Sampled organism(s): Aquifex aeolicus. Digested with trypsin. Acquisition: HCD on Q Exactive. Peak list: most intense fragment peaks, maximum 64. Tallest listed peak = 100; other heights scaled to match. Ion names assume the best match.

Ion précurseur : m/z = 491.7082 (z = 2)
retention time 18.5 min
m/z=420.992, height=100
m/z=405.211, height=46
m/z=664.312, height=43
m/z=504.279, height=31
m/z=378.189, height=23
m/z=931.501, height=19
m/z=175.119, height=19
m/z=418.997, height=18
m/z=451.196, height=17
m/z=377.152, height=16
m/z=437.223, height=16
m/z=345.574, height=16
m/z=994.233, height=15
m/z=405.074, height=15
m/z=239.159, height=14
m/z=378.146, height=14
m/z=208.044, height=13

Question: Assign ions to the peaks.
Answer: 175.119: y1 +R; 405.211: y3 +TE; 504.279: y4 +V; 664.312: y5 +C[+57.0215]

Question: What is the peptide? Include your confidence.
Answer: GNM[+15.9949]C[+57.0215]VTER [almost certain, 99%]

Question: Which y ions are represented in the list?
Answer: y1, y3, y4 and y5.

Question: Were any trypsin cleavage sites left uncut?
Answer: No site was missed.

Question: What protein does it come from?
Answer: Phenylalanine--tRNA ligase beta subunit (pheT, O67620), residues 100 to 107.